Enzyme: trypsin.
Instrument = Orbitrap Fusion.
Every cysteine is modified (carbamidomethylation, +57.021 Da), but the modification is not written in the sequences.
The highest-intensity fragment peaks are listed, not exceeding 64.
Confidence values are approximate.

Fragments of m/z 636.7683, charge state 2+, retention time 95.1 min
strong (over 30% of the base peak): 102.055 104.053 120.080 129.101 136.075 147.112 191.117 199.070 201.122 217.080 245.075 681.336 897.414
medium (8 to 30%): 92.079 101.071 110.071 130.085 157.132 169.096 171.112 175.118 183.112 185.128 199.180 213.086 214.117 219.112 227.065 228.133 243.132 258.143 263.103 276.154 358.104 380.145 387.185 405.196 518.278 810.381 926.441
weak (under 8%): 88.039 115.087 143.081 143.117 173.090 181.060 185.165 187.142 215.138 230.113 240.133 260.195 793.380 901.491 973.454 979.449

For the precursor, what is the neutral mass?
Taking the proton mass 1.00728 off the m/z and then multiplying by 2 gives 1271.522 Da.

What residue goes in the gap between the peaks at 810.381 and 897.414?
A difference of 87.033 is observed; it matches serine (S), residue mass 87.032.

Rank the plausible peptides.
EDMSEYLEEK [0.99]

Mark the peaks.
mz,ion
104.053,M immonium
147.112,y1
245.075,b2
136.075,Y immonium
897.414,y7
129.101,y1-18
217.080,a2
102.055,a1
681.336,y5
227.065,b2-18
258.143,y2-18
276.154,y2
130.085,y1-17
518.278,y4
387.185,y3-18
405.196,y3
358.104,b3-18
243.132,int LE
380.145,int SEY
810.381,y6
215.138,int LE-28
88.039,D immonium

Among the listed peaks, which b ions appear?
b2.